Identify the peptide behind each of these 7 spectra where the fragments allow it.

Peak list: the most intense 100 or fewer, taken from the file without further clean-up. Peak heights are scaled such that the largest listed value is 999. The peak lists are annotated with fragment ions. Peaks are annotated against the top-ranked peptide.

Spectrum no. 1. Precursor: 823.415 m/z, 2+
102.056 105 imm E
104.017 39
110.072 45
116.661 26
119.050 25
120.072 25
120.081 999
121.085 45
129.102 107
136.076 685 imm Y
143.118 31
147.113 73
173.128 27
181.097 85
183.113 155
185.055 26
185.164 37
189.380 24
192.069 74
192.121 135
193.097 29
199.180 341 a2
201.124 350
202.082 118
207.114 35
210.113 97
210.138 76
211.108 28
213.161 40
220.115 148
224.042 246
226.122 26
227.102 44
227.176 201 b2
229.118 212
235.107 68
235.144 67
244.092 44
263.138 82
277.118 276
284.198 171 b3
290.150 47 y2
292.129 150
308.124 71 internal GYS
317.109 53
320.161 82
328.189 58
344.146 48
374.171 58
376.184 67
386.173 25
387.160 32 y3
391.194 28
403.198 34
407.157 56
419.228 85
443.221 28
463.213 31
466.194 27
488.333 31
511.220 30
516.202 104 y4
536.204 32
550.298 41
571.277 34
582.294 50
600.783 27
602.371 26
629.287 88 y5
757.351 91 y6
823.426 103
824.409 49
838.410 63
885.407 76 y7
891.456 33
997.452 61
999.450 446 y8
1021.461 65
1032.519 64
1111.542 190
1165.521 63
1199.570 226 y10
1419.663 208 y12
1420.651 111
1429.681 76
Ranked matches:
#1 LLGYSINQQIEN[-17.0265]DR (prob. 75%)

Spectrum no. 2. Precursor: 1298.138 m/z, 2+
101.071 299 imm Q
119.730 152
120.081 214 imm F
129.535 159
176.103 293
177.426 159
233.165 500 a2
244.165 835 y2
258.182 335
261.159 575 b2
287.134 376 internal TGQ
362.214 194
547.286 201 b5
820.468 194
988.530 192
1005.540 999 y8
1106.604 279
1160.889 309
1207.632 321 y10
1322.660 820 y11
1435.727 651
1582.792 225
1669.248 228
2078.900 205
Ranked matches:
#1 FLTGQYDTSFIDTTPE[+14.0157]LFNFPK (prob. 35%)

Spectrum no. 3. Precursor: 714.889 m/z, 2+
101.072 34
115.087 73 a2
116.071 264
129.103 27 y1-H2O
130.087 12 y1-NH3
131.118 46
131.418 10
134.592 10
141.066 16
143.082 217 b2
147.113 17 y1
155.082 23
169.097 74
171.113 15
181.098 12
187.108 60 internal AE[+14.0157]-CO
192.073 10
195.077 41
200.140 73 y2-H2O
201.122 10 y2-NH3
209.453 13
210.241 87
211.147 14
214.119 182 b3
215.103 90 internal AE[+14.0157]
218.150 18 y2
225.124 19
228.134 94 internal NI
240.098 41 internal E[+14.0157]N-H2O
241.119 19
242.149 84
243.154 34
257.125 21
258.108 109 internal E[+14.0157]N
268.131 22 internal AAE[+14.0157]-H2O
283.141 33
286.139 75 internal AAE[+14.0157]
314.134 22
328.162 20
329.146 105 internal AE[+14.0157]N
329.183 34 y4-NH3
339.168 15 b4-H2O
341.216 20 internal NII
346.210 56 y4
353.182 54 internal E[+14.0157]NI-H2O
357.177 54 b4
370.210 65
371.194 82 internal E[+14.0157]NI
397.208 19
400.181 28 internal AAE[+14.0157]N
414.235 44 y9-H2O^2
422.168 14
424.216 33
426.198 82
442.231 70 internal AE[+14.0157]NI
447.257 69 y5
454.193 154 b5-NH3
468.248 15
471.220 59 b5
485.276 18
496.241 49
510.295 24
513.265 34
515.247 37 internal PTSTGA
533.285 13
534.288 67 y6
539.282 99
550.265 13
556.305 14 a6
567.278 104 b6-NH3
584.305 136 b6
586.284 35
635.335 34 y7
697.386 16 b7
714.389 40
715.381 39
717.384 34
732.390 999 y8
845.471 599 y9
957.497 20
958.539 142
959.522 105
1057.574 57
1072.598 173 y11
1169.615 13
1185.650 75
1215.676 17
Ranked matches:
#1 AAAE[+14.0157]NIIPTSTGAAK (prob. 90%)

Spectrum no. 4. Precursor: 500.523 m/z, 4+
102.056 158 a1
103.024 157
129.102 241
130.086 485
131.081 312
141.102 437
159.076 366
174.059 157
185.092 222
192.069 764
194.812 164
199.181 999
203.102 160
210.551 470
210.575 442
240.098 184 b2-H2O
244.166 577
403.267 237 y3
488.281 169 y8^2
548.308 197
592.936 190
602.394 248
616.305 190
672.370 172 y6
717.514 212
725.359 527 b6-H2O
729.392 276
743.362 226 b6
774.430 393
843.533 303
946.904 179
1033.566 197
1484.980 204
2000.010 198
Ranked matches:
#1 EQLRTDLPAFRPGDTLR[+14.0157] (prob. 30%)
#2 EQLRTDLPAFRPGD[+14.0157]TLR (prob. 5%)
The site of the modification is ambiguous.

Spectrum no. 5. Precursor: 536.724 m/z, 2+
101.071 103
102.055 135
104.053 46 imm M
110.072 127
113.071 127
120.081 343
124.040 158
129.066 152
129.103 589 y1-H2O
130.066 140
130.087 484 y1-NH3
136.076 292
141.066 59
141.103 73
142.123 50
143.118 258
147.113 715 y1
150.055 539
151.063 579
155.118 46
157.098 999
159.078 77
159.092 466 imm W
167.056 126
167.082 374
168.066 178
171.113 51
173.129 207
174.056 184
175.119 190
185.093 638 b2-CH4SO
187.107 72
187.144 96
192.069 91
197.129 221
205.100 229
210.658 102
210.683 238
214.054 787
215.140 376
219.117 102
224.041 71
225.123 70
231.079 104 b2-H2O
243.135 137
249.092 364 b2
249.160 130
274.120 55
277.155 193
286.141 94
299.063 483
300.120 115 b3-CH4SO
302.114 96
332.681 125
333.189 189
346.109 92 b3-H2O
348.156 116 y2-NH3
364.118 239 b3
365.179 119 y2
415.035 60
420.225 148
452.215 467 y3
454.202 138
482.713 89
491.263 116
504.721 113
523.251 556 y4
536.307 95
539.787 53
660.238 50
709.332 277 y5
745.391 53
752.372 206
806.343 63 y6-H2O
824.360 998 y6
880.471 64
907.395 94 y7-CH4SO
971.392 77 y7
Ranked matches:
#1 TM[+15.9949]DWASW[+31.9898]K (prob. 80%)
#2 TM[+15.9949]DW[+31.9898]ASWK (prob. 5%)
The site of the modification is ambiguous.

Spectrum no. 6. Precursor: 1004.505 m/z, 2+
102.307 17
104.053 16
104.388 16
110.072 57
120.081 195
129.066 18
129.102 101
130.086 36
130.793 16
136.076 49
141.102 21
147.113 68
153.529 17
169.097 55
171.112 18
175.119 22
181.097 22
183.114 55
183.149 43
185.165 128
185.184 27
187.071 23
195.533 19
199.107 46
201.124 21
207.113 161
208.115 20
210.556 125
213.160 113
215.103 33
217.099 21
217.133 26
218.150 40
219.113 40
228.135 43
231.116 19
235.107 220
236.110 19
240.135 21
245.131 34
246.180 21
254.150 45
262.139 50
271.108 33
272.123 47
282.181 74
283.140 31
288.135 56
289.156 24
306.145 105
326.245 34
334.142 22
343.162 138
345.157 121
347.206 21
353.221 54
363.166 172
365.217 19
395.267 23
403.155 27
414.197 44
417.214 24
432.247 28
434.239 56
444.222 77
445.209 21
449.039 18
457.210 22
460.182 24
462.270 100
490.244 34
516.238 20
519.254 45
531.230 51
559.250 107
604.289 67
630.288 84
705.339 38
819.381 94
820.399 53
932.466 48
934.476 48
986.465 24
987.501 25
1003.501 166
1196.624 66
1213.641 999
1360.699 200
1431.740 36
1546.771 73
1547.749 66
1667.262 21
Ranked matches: unassigned

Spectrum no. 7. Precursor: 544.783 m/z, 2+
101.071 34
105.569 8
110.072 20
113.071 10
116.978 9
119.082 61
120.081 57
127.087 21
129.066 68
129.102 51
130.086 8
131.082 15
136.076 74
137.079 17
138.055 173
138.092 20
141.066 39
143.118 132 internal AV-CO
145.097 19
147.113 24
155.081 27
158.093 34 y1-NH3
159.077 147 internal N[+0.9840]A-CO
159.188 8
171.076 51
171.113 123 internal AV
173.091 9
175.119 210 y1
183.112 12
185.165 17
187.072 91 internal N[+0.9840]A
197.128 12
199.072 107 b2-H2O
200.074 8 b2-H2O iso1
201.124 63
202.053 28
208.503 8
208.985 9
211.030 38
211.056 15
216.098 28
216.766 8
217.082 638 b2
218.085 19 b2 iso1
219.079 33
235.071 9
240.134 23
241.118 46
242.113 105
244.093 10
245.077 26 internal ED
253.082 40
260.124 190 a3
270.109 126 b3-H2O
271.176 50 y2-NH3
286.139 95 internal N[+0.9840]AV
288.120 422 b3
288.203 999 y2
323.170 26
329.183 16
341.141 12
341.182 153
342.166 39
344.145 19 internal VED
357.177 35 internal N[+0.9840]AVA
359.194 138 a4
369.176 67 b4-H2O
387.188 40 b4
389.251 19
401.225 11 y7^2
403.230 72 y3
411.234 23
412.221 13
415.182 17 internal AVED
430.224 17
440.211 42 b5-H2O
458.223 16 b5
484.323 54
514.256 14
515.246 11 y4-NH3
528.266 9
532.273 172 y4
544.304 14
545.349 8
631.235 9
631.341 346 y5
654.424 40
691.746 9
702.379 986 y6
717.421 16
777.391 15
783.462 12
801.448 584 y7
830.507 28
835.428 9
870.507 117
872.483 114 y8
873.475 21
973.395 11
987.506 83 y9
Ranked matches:
#1 TN[+0.9840]AVAVEDLR (prob. 99%)

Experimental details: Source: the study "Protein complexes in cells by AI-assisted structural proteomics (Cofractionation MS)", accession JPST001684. This sample is of Bacillus subtilis subsp. subtilis str. 168 origin. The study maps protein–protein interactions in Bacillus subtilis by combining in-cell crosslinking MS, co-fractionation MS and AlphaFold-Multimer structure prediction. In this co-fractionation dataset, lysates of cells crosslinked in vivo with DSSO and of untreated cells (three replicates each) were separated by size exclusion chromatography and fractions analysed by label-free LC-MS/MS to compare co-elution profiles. For digestion, trypsin was used. MS instrument: Q Exactive.